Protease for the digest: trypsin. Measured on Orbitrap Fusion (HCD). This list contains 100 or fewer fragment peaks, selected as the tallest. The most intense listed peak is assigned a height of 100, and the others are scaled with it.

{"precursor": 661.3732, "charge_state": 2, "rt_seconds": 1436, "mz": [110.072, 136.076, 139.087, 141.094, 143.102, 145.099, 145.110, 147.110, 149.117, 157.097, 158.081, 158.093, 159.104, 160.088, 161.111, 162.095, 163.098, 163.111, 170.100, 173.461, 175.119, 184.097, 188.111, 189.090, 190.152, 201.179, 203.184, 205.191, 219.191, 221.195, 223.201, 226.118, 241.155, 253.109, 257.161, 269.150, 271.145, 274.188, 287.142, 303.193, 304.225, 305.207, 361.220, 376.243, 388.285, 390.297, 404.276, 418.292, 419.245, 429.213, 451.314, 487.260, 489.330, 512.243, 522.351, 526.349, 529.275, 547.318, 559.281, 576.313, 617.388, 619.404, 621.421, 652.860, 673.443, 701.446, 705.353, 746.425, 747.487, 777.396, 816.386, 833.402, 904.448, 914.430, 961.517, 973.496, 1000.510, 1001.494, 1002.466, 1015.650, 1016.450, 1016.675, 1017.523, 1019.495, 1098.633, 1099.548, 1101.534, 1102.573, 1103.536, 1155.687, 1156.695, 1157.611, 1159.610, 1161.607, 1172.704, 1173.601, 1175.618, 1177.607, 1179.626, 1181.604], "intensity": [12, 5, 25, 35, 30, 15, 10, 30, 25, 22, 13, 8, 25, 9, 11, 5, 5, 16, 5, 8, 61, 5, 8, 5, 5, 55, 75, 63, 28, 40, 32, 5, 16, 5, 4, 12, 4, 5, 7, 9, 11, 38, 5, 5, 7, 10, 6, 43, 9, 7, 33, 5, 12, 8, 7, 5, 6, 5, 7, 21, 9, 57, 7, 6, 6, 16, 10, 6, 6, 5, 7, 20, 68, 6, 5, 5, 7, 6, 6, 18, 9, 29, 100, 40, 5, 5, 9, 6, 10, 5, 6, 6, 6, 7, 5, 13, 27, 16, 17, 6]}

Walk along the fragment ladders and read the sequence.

For precursor m/z 661.3732 and charge 2+: neutral mass 1320.732 Da.

y series read C-terminus first; origin at water plus a proton (19.018):
y1 175.119: +156.101 = R
y2 274.188: +99.069 = V
y3 361.220: +87.032 = S
y5 576.313: +215.093 = a gap that may be N + T, or Q + S (this step gives no order)
y6 705.353: +129.040 = E
y7 833.402: +128.049 = Q
y8 904.448: +71.046 = A
The whole peptide (MH+) lies 417.29 above the last y ion, matching L/I with the terminal +304.21

We read the b series from the N-terminus, starting from a proton (1.007):
b1 418.292: +417.285 = L/I with the terminal +304.21
b2 489.330: +71.038 = A
b3 617.388: +128.058 = Q
b4 746.425: +129.037 = E
b6 961.517: +215.092 = a gap that may be N + T, or Q + S (this step gives no order)
From the last b ion to the whole peptide (MH+ - H2O): 342.21 = residues not identified by this step

So far the sequence reads [+304.2054]-LAQE<gap 215.092>SVR, with masses in place of the unread parts. Each L may be isoleucine.

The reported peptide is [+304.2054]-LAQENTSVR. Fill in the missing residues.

NT weighs 215.091, for the gap of 215.092.
The peptide's calculated mass is 1320.730 Da.

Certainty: 99%
Marked peaks: y1-NH3 = 158.093; y1 = 175.119; y2-NH3 = 257.161; y2 = 274.188; y3 = 361.220; a1 = 390.297; b1 = 418.292; b2 = 489.330; y5-NH3 = 559.281; y5 = 576.313; b3 = 617.388; parent-NH3²⁺ = 652.860; y6 = 705.353; b4 = 746.425; y7-NH3 = 816.386; y7 = 833.402; y8 = 904.448; b6 = 961.517